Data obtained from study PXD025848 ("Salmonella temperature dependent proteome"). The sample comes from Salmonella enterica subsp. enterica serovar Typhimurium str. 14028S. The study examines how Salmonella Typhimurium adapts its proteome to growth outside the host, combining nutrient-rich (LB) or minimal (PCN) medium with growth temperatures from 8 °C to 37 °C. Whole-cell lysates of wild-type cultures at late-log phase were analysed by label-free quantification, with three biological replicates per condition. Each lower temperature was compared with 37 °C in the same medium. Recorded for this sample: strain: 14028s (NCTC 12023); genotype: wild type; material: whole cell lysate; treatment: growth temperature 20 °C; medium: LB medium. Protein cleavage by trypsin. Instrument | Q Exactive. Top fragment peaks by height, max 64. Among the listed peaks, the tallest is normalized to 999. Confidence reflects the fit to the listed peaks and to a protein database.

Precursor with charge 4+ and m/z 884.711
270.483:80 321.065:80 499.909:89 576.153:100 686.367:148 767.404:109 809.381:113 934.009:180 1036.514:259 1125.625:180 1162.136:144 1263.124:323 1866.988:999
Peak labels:
y6: 686.367
y13++: 767.404
y16: 1866.988
y16++: 934.009
y20++: 1125.625
b19-H2O++: 1036.514
Top candidate: EDKNINLMEQAGLNVGYLSYNVQKKPLDDVK
Reliability: 60%
Precursor neutral mass: 3534.815 Da